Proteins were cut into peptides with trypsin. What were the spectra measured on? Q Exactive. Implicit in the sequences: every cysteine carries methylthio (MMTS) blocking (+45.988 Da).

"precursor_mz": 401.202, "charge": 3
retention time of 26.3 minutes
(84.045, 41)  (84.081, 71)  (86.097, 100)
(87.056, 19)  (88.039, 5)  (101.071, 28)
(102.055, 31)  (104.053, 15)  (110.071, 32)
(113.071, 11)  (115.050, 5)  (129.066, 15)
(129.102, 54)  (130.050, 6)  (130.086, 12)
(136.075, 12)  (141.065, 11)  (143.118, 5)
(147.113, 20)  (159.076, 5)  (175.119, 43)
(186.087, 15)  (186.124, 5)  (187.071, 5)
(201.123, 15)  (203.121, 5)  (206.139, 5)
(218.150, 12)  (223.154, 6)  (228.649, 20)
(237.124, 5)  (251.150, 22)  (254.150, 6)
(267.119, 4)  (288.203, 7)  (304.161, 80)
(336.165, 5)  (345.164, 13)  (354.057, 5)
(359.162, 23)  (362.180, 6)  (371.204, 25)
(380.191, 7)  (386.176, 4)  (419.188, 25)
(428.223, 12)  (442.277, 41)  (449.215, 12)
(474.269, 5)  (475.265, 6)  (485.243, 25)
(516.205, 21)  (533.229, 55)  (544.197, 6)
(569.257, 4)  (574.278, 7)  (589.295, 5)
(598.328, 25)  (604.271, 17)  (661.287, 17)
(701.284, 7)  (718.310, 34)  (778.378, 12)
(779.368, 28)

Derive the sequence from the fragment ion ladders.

With m/z 401.202 and charge 3+, the precursor has a neutral mass of 1200.584 Da.

Reading from the C-terminal end, the y series starts at water plus a proton (19.018):
y1 175.119: +156.101 = R
y2 304.161: +129.042 = E
y3 419.188: +115.027 = D
y4 533.229: +114.041 = N
y5 604.271: +71.042 = A
y6 661.287: +57.016 = G
y7 718.310: +57.023 = G
Delta mass, final y ion to intact peptide (MH+): 483.28 = an open gap

b series, read from the N-terminus, beginning at a proton (1.007):
b2 186.124: +185.117 = tentatively G + K, order unknown
b ion 371.204: +185.080 = tentatively A + N, or G + Q, order unknown
b ion 598.328: +227.124 = tentatively A + R, or L/I + N, or Q + V, order unknown

Between the cleavages of b 371.204 and y 718.310, by the precursor mass: 113.08 = L/I

Sequence with mass gaps: (185.117 Da)(185.080 Da)LGGANDER. Any L could be I.

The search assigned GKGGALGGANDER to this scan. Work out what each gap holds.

185.117 Da is GK, whose residues add up to 185.116.
185.080 Da is GGA, whose residues add up to 185.080.
The whole peptide comes to 1200.585 Da, against 1200.584 measured.

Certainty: almost certain, 99%
What each peak is: 86.097 -> immonium L/I | 304.161 -> y2 | 84.081 -> immonium K-NH3 | 533.229 -> y4 | 175.119 -> y1 | 84.045 -> immonium E-H2O | 718.310 -> y7 | 102.055 -> immonium E | 598.328 -> b8 | 419.188 -> y3 | 371.204 -> b5 | 516.205 -> y4-NH3 | 87.056 -> immonium N | 661.287 -> y6 | 604.271 -> y5 | 186.087 -> int(GGA) | 113.071 -> b3-H2O^2 | 701.284 -> y7-NH3 | 88.039 -> immonium D | 186.124 -> b2 | 267.119 -> y4^2